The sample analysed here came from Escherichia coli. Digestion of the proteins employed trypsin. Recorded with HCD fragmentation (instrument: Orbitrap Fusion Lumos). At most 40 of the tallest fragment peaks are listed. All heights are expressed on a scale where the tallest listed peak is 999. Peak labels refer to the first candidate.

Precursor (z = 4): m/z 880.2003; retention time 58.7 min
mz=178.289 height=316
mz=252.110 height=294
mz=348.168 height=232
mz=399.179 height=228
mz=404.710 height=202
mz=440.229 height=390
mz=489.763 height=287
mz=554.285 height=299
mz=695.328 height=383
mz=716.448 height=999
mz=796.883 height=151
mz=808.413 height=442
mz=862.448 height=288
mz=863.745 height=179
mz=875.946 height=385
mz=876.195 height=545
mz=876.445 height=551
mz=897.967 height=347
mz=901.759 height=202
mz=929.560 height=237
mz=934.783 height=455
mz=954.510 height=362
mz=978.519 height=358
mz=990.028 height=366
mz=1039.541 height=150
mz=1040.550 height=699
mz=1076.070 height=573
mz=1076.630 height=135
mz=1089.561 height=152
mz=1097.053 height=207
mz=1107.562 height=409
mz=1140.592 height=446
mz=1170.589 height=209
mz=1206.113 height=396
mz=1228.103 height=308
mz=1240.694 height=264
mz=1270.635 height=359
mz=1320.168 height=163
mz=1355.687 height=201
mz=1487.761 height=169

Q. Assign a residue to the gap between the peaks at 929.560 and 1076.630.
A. Delta = 147.070; match: phenylalanine (F) (residue mass 147.068).

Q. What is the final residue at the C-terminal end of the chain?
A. R, that is, arginine.

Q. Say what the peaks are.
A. b(2) = 252.110, b(6)^2+ = 348.168, b(3) = 399.179, b(7)^2+ = 404.710, b(8)^2+ = 440.229, b(9)^2+ = 489.763, b(10)^2+ = 554.285, b(6) = 695.328, y(6) = 716.448, b(15)-H2O^2+ = 796.883, b(7) = 808.413, y(14)^2+ = 862.448, b(23)^3+ = 863.745, prec-NH3^4+ = 875.946, prec-NH3^4+ isotope = 876.195, prec-NH3^4+ 2nd isotope = 876.445, y(15)^2+ = 897.967, b(24)^3+ = 901.759, y(8) = 929.560, b(25)^3+ = 934.783, y(16)^2+ = 954.510, b(9) = 978.519, y(17)^2+ = 990.028, y(18)^2+ = 1040.550, y(19)^2+ = 1076.070, y(9) = 1076.630, y(29)^3+ = 1089.561, b(10) = 1107.562, y(20)^2+ = 1140.592, y(21)^2+ = 1206.113, y(22)^2+ = 1270.635, y(23)^2+ = 1320.168, y(24)^2+ = 1355.687, y(12) = 1487.761

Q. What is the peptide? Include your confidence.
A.
1. HNFPQAIAVEMEATAIAHVC(cam)HNFNVPFVVVR [very high]

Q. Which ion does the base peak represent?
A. m/z 716.448 is assigned as y(6), that is, the last 6 residues (PFVVVR), charge 1+.